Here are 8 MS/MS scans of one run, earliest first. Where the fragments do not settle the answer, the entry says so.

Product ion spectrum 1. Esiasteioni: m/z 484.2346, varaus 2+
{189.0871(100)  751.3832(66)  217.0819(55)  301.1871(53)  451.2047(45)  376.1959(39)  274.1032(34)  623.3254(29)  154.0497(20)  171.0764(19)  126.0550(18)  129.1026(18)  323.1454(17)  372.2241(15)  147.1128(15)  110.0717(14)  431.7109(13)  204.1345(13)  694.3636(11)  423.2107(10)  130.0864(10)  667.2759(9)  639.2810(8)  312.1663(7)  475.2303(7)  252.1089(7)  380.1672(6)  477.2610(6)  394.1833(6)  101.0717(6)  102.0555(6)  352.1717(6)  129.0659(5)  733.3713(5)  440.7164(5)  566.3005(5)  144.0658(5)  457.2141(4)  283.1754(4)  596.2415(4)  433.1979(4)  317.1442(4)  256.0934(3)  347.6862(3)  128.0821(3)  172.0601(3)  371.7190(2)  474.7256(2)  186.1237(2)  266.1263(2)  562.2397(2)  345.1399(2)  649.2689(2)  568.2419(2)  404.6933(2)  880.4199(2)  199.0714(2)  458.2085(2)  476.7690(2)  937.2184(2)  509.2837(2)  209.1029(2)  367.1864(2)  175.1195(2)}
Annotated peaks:
* 189.0871 = a(2)+
* 751.3832 = y(9)+
* 217.0819 = b(2)+
* 301.1871 = y(3)+
* 376.1959 = y(9)++
* 274.1032 = b(3)+
* 623.3254 = y(7)+
* 129.1026 = y(1)-H2O+
* 323.1454 = int AGGH
* 372.2241 = y(4)+
* 147.1128 = y(1)+
* 110.0717 = immonium H
* 431.7109 = y(10)-H2O++
* 204.1345 = y(2)+
* 694.3636 = y(8)+
* 130.0864 = y(1)-NH3+
* 667.2759 = b(8)+
* 639.2810 = a(8)+
* 312.1663 = y(7)++
* 475.2303 = p-H2O++
* 252.1089 = int GGH
* 101.0717 = int GA-CO
* 102.0555 = immonium E
* 129.0659 = int GA
* 440.7164 = y(10)++
* 566.3005 = y(6)+
* 283.1754 = y(3)-H2O+
* 596.2415 = b(7)+
* 317.1442 = a(4)+
* 256.0934 = b(3)-H2O+
* 347.6862 = y(8)++
* 186.1237 = y(2)-H2O+
* 266.1263 = int GHA
* 345.1399 = b(4)+
* 649.2689 = b(8)-H2O+
* 880.4199 = y(10)+
* 199.0714 = b(2)-H2O+
* 509.2837 = y(5)+
* 209.1029 = int HA
ID: SEGAGGHAPGK (0.99)

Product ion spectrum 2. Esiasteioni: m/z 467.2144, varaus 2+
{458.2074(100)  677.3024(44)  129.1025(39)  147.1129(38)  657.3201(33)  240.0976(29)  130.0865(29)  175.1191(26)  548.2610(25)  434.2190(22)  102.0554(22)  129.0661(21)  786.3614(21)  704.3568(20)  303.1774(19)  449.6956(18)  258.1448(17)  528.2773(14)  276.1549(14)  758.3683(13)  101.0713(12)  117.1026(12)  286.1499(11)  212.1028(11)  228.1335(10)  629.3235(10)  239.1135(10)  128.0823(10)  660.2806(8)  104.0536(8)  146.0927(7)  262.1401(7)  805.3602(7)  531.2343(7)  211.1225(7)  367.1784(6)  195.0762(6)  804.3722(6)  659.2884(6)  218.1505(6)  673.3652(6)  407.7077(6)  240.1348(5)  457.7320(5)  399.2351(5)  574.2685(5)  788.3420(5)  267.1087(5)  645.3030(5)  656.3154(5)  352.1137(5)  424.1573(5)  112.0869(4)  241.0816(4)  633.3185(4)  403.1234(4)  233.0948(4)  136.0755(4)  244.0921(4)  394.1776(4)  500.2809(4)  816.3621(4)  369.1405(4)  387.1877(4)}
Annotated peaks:
* 458.2074 = p-H2O++
* 677.3024 = y(5)+
* 240.0976 = b(2)-NH3+
* 175.1191 = y(1)+
* 548.2610 = y(4)+
* 434.2190 = y(3)+
* 102.0554 = immonium E
* 303.1774 = y(2)+
* 101.0713 = a(1)+
* 286.1499 = y(2)-NH3+
* 239.1135 = b(2)-H2O+
* 660.2806 = y(5)-NH3+
* 104.0536 = immonium M
* 805.3602 = y(6)+
* 531.2343 = y(4)-NH3+
* 659.2884 = y(5)-H2O+
* 788.3420 = y(6)-NH3+
* 112.0869 = immonium R-NH3
* 244.0921 = int EN
* 394.1776 = y(6)-H2O++
* 369.1405 = b(3)-NH3+
ID: QQENMQR (0.99)

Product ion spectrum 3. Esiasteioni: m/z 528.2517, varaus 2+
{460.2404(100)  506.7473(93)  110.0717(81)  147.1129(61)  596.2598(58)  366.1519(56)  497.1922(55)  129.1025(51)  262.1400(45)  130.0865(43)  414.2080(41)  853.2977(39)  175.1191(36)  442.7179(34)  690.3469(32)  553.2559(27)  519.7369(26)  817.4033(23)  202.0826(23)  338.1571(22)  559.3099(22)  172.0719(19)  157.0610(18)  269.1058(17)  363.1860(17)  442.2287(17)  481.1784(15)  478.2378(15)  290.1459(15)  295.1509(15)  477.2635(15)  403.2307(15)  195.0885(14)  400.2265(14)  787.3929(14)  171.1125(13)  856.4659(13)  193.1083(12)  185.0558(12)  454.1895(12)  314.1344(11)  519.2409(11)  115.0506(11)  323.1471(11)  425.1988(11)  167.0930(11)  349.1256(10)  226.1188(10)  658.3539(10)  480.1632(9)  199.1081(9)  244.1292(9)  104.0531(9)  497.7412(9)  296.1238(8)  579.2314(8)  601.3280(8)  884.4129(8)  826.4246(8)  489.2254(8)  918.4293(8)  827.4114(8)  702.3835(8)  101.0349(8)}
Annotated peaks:
* 460.2404 = y(4)+
* 110.0717 = immonium H
* 147.1129 = y(1)+
* 596.2598 = b(6)+
* 366.1519 = b(4)+
* 497.1922 = b(5)+
* 129.1025 = y(1)-H2O+
* 262.1400 = y(2)+
* 130.0865 = y(1)-NH3+
* 414.2080 = y(7)++
* 442.7179 = y(8)++
* 690.3469 = y(6)+
* 519.7369 = p-NH3++
* 338.1571 = b(7)-H2O++
* 559.3099 = y(5)+
* 172.0719 = b(2)+
* 269.1058 = int HM
* 363.1860 = y(3)+
* 442.2287 = y(4)-H2O+
* 478.2378 = y(9)++
* 195.0885 = int GH
* 171.1125 = int PT-CO
* 314.1344 = int PTD
* 519.2409 = p-H2O++
* 425.1988 = int GHMV
* 167.0930 = int GH-CO
* 199.1081 = int PT
* 244.1292 = y(2)-H2O+
* 104.0531 = immonium M
* 296.1238 = int PTD-H2O
* 827.4114 = y(7)+
* 101.0349 = b(1)+
ID: (carb)-GAGHMVPTDK (0.99)

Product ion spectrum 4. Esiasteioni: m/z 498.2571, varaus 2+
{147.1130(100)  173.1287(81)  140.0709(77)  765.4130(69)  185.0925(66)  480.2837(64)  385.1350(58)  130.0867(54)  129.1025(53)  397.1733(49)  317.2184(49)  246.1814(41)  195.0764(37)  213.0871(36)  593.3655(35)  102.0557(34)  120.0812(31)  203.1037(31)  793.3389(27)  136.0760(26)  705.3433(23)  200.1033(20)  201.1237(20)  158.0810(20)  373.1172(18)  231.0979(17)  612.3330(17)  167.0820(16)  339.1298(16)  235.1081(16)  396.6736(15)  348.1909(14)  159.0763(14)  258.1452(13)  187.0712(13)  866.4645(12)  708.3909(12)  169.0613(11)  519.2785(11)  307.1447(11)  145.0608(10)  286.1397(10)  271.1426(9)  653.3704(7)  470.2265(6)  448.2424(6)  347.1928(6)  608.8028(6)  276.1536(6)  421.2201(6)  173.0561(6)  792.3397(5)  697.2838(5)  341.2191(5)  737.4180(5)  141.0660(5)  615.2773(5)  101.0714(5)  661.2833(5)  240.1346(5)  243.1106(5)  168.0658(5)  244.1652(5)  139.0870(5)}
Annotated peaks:
* 147.1130 = y(1)+
* 765.4130 = y(7)+
* 480.2837 = y(4)+
* 385.1350 = b(4)-H2O+
* 130.0867 = y(1)-NH3+
* 129.1025 = y(1)-H2O+
* 317.2184 = y(3)+
* 246.1814 = y(2)+
* 213.0871 = b(2)-H2O+
* 593.3655 = y(5)+
* 102.0557 = a(1)+
* 203.1037 = a(2)+
* 136.0760 = immonium Y
* 231.0979 = b(2)+
* 235.1081 = int YA
* 348.1909 = int LYA
* 159.0763 = int TG
* 866.4645 = y(8)+
* 708.3909 = y(6)+
* 145.0608 = int GD-CO
* 286.1397 = int GDL
* 173.0561 = int GD
* 141.0660 = int TG-H2O
* 661.2833 = b(6)-H2O+
ID: ETGDLYAVK (0.99)

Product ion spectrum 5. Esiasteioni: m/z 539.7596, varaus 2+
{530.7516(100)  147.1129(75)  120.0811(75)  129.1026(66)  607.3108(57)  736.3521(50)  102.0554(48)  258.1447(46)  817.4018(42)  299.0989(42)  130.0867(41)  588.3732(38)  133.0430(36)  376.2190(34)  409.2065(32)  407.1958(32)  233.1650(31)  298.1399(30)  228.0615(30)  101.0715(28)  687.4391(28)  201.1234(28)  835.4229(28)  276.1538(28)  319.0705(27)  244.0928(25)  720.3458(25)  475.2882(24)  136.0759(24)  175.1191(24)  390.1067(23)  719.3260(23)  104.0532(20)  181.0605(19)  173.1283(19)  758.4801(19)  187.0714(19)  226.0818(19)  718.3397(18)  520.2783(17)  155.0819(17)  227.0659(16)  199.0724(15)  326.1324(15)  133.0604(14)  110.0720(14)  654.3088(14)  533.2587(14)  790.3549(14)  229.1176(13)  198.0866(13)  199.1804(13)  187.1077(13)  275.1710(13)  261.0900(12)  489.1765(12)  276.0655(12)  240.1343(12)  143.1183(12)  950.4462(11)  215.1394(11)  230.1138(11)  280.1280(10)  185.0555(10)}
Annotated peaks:
* 530.7516 = p-H2O++
* 147.1129 = y(1)+
* 129.1026 = y(1)-H2O+
* 607.3108 = y(5)+
* 736.3521 = y(6)+
* 102.0554 = immonium E
* 258.1447 = y(2)-H2O+
* 817.4018 = y(7)-H2O+
* 130.0867 = y(1)-NH3+
* 409.2065 = y(7)-H2O++
* 407.1958 = y(3)+
* 101.0715 = a(1)+
* 201.1234 = int SL
* 835.4229 = y(7)+
* 276.1538 = y(2)+
* 244.0928 = b(2)+
* 719.3260 = y(6)-NH3+
* 104.0532 = immonium M
* 173.1283 = int SL-CO
* 226.0818 = b(2)-H2O+
* 718.3397 = y(6)-H2O+
* 520.2783 = y(4)+
* 227.0659 = b(2)-NH3+
* 326.1324 = b(3)-NH3+
* 654.3088 = b(6)-H2O+
* 229.1176 = int VE
* 261.0900 = int ME
* 950.4462 = y(8)+
ID: QDVESLMEK (0.99)

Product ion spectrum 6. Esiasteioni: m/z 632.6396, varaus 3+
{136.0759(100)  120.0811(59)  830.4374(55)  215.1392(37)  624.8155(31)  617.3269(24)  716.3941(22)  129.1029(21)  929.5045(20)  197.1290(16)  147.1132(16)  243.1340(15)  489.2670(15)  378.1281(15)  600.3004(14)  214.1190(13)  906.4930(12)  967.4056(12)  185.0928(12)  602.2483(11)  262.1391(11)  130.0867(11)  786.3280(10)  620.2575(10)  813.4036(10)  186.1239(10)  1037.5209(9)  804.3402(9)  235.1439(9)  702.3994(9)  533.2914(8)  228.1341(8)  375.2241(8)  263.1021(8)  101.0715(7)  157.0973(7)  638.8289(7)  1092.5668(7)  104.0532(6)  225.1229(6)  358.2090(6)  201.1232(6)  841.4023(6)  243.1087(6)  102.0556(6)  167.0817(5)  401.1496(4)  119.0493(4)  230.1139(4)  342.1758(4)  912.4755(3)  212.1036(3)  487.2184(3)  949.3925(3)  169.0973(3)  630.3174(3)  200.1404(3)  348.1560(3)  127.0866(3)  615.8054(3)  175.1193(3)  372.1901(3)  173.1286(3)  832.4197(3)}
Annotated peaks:
* 136.0759 = immonium Y
* 120.0811 = immonium F
* 830.4374 = y(7)+
* 215.1392 = a(2)+
* 617.3269 = y(5)+
* 716.3941 = y(6)+
* 129.1029 = y(1)-H2O+
* 929.5045 = y(8)+
* 147.1132 = y(1)+
* 243.1340 = b(2)+
* 489.2670 = y(4)+
* 378.1281 = int FDD
* 600.3004 = y(5)-NH3+
* 214.1190 = int VN
* 967.4056 = b(8)+
* 185.0928 = int PS
* 602.2483 = b(5)-H2O+
* 262.1391 = y(2)+
* 130.0867 = y(1)-NH3+
* 786.3280 = b(7)-H2O+
* 620.2575 = b(5)+
* 813.4036 = y(7)-NH3+
* 186.1239 = int VN-CO
* 804.3402 = b(7)+
* 228.1341 = int VQ
* 375.2241 = y(3)+
* 263.1021 = int FD
* 101.0715 = immonium Q
* 157.0973 = int PS-CO
* 638.8289 = y(11)++
* 1092.5668 = y(9)+
* 225.1229 = b(2)-H2O+
* 243.1087 = int QN
* 102.0556 = a(1)+
* 167.0817 = int PS-H2O
* 342.1758 = int NVQ
* 912.4755 = y(8)-NH3+
* 487.2184 = b(4)-H2O+
* 949.3925 = b(8)-H2O+
* 630.3174 = y(11)-NH3++
* 200.1404 = int VQ-CO
* 348.1560 = int PSY
* 372.1901 = b(3)-H2O+
ID: ELFDDPSYVNVQNLDK (0.99)

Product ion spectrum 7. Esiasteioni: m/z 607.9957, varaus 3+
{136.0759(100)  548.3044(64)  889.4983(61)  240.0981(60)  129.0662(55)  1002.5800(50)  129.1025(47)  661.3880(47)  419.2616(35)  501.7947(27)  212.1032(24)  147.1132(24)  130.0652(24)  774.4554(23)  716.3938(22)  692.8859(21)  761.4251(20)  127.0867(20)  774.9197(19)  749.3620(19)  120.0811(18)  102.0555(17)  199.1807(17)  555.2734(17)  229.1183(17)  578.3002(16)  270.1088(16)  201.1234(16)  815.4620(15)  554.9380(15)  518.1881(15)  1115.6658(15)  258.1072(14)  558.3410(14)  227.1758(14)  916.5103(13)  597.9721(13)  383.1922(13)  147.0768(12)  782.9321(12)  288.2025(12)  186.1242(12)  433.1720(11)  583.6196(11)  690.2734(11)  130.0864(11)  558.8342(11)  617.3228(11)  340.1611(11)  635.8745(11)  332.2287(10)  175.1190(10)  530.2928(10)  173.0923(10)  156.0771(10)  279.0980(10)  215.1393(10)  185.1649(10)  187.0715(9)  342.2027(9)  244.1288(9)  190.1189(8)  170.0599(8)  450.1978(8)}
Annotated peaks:
* 136.0759 = immonium Y
* 548.3044 = y(5)+
* 889.4983 = y(8)+
* 240.0981 = b(2)-H2O+
* 1002.5800 = y(9)+
* 129.1025 = y(1)-H2O+
* 661.3880 = y(6)+
* 419.2616 = y(4)+
* 501.7947 = y(9)++
* 147.1132 = y(1)+
* 692.8859 = y(12)-NH3++
* 102.0555 = a(1)+
* 199.1807 = int IL-CO
* 229.1183 = int LD
* 201.1234 = int LD-CO
* 518.1881 = b(4)-H2O+
* 1115.6658 = y(10)+
* 258.1072 = b(2)+
* 558.3410 = y(10)++
* 227.1758 = int IL
* 782.9321 = y(13)++
* 186.1242 = int GK
* 690.2734 = b(5)-NH3+
* 130.0864 = y(1)-NH3+
* 332.2287 = y(3)+
* 530.2928 = y(5)-H2O+
* 279.0980 = int YD
* 342.2027 = int ILD
* 450.1978 = int YDK(carb)
ID: EQYDK(carb)ILDLIESGKK (0.65); else (carb)-EQYDKILDLIESGKK (0.35)
These differ only in where the modification sits.

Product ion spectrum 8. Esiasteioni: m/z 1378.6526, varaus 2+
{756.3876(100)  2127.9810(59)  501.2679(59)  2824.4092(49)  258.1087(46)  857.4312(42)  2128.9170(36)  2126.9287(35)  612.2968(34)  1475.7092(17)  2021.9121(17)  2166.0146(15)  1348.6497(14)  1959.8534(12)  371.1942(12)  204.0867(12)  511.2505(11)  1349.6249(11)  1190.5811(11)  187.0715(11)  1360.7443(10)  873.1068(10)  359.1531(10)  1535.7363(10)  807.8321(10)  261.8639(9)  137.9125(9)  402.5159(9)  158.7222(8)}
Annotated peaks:
* 756.3876 = y(7)+
* 501.2679 = y(4)+
* 258.1087 = b(3)+
* 857.4312 = y(8)+
* 612.2968 = b(7)-H2O+
* 1348.6497 = y(12)+
* 371.1942 = b(4)+
* 511.2505 = b(6)-H2O+
* 1190.5811 = y(10)+
* 187.0715 = b(2)+
ID: DAAIGTTPFSTC(cam)SVGTWFTPSAPQEK (0.90)

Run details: The specimen is from Homo sapiens. Digestion: trypsin. Tandem mass spectra were obtained by HCD.